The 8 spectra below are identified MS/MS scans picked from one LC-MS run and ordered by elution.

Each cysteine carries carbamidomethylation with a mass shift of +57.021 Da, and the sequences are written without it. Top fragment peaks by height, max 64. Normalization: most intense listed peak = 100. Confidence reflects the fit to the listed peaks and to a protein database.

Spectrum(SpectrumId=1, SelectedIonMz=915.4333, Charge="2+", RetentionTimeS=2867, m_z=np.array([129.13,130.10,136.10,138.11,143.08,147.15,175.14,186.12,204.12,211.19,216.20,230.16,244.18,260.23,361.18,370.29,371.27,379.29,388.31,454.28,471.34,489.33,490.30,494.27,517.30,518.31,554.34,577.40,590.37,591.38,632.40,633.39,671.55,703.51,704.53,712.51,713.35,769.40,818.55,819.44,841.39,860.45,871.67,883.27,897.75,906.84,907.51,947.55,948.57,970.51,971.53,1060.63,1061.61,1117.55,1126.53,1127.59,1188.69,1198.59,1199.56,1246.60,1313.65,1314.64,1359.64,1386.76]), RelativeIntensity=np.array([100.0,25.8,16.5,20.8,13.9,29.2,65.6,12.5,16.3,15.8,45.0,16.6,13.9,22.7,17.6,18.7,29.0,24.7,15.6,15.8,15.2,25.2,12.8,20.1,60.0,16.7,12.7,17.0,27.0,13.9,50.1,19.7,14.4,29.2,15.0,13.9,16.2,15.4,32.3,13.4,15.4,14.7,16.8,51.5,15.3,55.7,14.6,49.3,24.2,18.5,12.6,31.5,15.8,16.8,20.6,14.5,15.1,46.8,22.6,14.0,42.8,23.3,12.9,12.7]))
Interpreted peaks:
175.14 → y1
517.30 → y4
632.40 → y5
860.45 → y7
1117.55 → y9
1246.60 → y10
1359.64 → y11
471.34 → b4
713.35 → b6
841.39 → b7
970.51 → b8
1198.59 → b10
1313.65 → b11
211.19 → b2-17
454.28 → b4-17
906.84 → prec-18^2+
518.31 → y4 iso1
633.39 → y5 iso1
971.53 → b8 iso1
1199.56 → b10 iso1
1314.64 → b11 iso1
Matches:
1) ARNELEQELDDLNDR	firm

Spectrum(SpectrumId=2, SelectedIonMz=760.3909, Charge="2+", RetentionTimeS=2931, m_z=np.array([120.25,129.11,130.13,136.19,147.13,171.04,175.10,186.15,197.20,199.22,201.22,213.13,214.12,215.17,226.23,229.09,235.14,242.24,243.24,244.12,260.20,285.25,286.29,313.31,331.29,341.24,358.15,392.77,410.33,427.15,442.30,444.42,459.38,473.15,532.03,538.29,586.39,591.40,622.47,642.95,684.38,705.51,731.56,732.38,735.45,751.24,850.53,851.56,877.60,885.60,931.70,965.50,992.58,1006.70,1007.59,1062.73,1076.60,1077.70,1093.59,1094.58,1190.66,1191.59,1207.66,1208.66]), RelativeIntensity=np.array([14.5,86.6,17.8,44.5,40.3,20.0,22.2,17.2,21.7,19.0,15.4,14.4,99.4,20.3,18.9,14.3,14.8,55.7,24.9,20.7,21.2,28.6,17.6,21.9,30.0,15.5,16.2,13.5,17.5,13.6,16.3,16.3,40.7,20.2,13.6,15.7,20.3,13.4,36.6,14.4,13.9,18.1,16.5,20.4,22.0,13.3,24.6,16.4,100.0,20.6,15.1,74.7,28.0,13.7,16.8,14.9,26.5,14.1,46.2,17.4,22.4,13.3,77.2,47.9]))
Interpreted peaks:
147.13 → y1
260.20 → y2
331.29 → y3
459.38 → y4
622.47 → y5
735.45 → y6
850.53 → y7
965.50 → y8
1093.59 → y9
1207.66 → y10
214.12 → b3
427.15 → b5
129.11 → y1-18
242.24 → y2-18
442.30 → y4-17
1076.60 → y9-17
1190.66 → y10-17
410.33 → b5-17
538.29 → b6-17
186.15 → a3
285.25 → a4
313.31 → b4 or y3-18
136.19 → immonium Y
851.56 → y7 iso1
1077.70 → y9-17 iso1
1094.58 → y9 iso1
1191.59 → y10-17 iso1
1208.66 → y10 iso1
Matches:
1) GGVVNQDDLYQALK	firm

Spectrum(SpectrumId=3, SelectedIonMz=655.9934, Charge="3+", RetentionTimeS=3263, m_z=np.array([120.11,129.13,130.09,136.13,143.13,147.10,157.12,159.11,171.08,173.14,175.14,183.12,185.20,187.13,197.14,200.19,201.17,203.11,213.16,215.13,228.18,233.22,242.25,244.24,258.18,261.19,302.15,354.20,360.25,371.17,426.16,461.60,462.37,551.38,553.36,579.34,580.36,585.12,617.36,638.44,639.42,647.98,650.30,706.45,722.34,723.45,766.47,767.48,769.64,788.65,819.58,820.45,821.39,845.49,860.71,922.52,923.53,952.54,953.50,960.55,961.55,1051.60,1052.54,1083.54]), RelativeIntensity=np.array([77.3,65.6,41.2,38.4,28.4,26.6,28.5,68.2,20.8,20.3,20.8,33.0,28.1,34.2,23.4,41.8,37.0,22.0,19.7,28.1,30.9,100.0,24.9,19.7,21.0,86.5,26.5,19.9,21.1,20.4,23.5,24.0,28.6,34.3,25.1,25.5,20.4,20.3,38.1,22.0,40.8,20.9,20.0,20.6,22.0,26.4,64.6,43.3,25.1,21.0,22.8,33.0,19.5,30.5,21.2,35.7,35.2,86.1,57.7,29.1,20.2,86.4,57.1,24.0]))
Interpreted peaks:
147.10 → y1
617.36 → y5
845.49 → y7
960.55 → y8
579.34 → b5
820.45 → b8
129.13 → y1-18
242.25 → y2-18
371.17 → y3-17
723.45 → b13-18^2+
650.30 → prec-18^3+
159.11 → immonium W
821.39 → b8 iso1
961.55 → y8 iso1
Matches:
1) EVNHVIGAWDDINDQLK	good

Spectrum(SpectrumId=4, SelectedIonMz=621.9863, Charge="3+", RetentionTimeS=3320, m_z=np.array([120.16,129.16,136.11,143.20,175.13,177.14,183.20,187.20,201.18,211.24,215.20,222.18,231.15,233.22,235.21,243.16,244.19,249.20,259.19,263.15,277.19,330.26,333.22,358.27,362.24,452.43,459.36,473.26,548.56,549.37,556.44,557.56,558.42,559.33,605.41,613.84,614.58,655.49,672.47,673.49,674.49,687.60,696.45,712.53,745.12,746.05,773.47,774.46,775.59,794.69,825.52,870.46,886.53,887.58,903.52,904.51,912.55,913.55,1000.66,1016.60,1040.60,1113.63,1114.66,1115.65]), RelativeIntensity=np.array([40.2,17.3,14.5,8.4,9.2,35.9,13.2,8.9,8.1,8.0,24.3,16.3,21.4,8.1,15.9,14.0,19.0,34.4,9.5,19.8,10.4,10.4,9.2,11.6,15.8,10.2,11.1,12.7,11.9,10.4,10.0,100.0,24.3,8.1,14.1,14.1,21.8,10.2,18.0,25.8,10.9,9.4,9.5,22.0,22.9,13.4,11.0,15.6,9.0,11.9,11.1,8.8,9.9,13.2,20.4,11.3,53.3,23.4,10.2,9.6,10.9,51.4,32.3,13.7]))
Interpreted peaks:
244.19 → y2
459.36 → y4
903.52 → y8
452.43 → y8^2+
1016.60 → y9
1113.63 → y10
557.56 → y10^2+
613.84 → y11^2+
687.60 → y12^2+
745.12 → y13^2+
794.69 → y14^2+
277.19 → b2
129.16 → y1-18
259.19 → b2-18
358.27 → b3-18
473.26 → b4-18
249.20 → a2
120.16 → immonium F
904.51 → y8 iso1
1114.66 → y10 iso1
Matches:
1) EFVDFLPLSNKDQSPK	firm

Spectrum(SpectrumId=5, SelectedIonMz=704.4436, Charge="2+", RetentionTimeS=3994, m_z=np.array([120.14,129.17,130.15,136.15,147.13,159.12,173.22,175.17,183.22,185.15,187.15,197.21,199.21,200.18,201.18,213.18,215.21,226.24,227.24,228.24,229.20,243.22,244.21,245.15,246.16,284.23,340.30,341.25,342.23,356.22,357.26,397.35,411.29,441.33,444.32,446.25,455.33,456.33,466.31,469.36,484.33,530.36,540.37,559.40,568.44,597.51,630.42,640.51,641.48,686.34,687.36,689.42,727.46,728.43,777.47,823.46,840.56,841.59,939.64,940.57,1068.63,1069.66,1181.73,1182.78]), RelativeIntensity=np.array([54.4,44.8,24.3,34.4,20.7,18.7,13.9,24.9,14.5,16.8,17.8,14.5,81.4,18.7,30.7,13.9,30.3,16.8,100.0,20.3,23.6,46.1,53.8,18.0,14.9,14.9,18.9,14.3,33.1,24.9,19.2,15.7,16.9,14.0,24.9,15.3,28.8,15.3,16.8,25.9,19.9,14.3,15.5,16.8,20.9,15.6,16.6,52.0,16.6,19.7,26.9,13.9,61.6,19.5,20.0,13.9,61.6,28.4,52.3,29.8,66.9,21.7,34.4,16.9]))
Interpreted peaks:
147.13 → y1
244.21 → y2
357.26 → y3
444.32 → y4
640.51 → y6
727.46 → y7
840.56 → y8
939.64 → y9
1068.63 → y10
1181.73 → y11
227.24 → b2
340.30 → b3
469.36 → b4
568.44 → b5
129.17 → y1-18
226.24 → y2-18
199.21 → a2
441.33 → a4
540.37 → a5
641.48 → y6 iso1
728.43 → y7 iso1
841.59 → y8 iso1
940.57 → y9 iso1
1069.66 → y10 iso1
1182.78 → y11 iso1
Matches:
1) LLIEVLSPVSLPK	firm

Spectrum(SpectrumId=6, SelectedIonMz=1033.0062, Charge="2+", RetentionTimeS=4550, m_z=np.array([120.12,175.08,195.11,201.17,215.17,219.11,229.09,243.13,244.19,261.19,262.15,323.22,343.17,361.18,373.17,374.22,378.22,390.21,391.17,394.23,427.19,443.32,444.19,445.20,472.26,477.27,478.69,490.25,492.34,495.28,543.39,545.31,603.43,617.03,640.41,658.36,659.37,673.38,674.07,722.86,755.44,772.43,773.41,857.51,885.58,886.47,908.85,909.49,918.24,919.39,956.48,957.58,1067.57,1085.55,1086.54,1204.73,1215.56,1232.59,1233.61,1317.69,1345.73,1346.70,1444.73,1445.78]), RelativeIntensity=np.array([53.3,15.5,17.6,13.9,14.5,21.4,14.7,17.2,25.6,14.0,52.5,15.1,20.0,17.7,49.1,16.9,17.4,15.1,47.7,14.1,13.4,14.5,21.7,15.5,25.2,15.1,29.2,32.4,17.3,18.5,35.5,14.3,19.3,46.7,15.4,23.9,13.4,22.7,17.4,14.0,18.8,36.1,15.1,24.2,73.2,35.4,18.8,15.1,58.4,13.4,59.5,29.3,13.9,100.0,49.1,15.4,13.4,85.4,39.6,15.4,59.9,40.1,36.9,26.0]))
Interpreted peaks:
378.22 → y3
492.34 → y4
195.11 → b2
323.22 → b3
394.23 → b4
495.28 → b5
658.36 → b6
772.43 → b7
885.58 → b8
956.48 → b9
1085.55 → b10
543.39 → b10^2+
1232.59 → b11
617.03 → b11^2+
1345.73 → b12
673.38 → b12^2+
1444.73 → b13
918.24 → b16^2+
361.18 → y3-17
477.27 → b5-18
640.41 → b6-18
755.44 → b7-17
1067.57 → b10-18
1215.56 → b11-17
857.51 → a8
1317.69 → a12
120.12 → immonium F
659.37 → b6 iso1
773.41 → b7 iso1
886.47 → b8 iso1
957.58 → b9 iso1
1086.54 → b10 iso1
1233.61 → b11 iso1
1346.70 → b12 iso1
1445.78 → b13 iso1
Matches:
1) HGQATYNLAEFLVENM[Oxidation]VL	firm

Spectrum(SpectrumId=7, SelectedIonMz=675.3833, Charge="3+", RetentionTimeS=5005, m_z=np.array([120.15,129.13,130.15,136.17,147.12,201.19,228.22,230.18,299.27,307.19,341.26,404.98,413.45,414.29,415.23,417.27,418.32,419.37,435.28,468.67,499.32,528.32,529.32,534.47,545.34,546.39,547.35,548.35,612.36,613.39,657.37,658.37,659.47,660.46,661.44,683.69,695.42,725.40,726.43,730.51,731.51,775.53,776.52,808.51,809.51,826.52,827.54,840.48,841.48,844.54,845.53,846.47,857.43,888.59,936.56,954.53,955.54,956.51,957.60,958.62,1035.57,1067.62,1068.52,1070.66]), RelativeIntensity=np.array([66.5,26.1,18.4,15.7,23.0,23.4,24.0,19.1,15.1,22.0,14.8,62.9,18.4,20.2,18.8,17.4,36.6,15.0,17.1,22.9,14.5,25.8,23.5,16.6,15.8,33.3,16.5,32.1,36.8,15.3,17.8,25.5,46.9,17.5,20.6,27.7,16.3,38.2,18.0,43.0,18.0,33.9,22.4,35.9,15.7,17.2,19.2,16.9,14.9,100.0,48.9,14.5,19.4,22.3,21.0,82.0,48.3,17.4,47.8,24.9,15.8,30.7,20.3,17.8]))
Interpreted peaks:
147.12 → y1
418.32 → y4
546.39 → y5
659.47 → y6
730.51 → y7
844.54 → y8
957.60 → y9
1070.66 → y10
612.36 → b7
725.40 → b8
826.52 → b9
954.53 → b10
1067.62 → b11
534.47 → b11^2+
683.69 → b14^2+
129.13 → y1-18
228.22 → y2-18
299.27 → y3-18
528.32 → y5-18
827.54 → y8-17
808.51 → b9-18
936.56 → b10-18
613.39 → b7 iso1
660.46 → y6 iso1
726.43 → b8 iso1
731.51 → y7 iso1
809.51 → b9-18 iso1
845.53 → y8 iso1
955.54 → b10 iso1
958.62 → y9 iso1
1068.52 → b11 iso1
Matches:
1) IPGATGDLTQLLNAIQTAVK	firm

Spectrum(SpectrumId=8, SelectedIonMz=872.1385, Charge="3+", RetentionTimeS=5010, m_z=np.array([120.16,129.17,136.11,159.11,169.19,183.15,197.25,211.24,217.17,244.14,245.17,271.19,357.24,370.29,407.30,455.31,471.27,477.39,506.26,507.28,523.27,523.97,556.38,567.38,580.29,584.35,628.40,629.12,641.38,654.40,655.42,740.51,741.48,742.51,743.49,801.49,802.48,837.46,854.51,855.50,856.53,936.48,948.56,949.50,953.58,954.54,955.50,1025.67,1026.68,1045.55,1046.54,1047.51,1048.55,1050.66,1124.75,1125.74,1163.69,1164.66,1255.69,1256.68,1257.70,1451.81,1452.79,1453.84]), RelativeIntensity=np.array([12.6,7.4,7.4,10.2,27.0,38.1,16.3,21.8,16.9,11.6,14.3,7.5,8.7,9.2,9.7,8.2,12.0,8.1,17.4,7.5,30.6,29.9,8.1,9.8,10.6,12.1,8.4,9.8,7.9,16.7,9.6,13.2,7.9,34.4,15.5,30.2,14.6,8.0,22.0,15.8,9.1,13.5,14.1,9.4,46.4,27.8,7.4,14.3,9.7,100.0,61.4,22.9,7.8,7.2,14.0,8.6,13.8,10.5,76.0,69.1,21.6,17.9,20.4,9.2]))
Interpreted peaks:
567.38 → y5
654.40 → y6
801.49 → y7
948.56 → y8
1045.55 → y9
523.27 → y9^2+
1255.69 → y11
628.40 → y11^2+
1451.81 → y13
471.27 → b5
584.35 → b6
641.38 → b7
740.51 → b8
854.51 → b9
953.58 → b10
477.39 → b10^2+
1050.66 → b11
1163.69 → b12
244.14 → y2-18
245.17 → y2-17
169.19 → b2-18
837.46 → b9-17
936.48 → b10-17
159.11 → a2
556.38 → a6
120.16 → immonium F
741.48 → b8 iso1
802.48 → y7 iso1
949.50 → y8 iso1
954.54 → b10 iso1
1046.54 → y9 iso1
1164.66 → b12 iso1
1256.68 → y11 iso1
Matches:
1) ADVGQIGVNVPIPVPLPFFSFTGSR	firm

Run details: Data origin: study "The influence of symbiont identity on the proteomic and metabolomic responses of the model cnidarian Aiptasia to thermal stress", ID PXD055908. The sample comes from Exaiptasia diaphana. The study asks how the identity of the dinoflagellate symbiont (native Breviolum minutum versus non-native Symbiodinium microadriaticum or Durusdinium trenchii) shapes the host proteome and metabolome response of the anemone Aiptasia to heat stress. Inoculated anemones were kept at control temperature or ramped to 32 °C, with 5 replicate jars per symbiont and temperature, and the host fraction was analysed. Sample conditions: material: host tissue fraction (symbionts removed). Enzyme used for proteolysis: trypsin. Measured on Orbitrap Fusion Lumos (HCD). Fragment m/z values are accurate only to about 0.5.